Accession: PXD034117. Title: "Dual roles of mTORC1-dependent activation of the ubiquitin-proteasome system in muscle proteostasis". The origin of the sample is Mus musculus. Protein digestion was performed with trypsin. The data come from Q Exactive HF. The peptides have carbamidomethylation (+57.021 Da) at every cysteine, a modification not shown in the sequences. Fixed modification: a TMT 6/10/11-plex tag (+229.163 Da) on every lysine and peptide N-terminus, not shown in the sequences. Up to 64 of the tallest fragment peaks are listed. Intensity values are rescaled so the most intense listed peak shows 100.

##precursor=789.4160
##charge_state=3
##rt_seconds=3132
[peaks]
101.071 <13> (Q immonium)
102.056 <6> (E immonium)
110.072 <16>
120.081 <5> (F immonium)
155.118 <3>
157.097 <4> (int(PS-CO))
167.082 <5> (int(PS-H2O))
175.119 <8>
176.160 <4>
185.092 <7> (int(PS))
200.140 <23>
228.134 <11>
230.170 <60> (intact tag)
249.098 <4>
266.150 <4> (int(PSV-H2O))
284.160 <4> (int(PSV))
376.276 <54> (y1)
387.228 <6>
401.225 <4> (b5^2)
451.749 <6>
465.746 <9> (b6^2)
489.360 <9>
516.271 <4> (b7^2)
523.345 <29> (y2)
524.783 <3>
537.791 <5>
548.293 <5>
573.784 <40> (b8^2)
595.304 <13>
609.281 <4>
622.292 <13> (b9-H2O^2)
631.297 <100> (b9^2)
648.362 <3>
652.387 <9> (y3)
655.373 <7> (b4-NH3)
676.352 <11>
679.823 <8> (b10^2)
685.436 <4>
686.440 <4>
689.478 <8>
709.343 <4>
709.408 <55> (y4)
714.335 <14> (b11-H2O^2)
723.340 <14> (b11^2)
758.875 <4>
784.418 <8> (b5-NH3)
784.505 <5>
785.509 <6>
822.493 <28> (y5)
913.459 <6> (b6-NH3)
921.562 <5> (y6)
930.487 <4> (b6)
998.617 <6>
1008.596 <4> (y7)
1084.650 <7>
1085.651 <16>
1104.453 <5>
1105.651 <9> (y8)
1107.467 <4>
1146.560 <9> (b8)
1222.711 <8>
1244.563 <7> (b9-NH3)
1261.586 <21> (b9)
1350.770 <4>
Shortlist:
1) GRTQEETDDPSVIGEFK 99%
Mods: only the fixed ones; Theoretical neutral mass: 2365.2167 Da; Matched intensity: 72%; Source protein: Dysferlin (Dysf, Q9ESD7)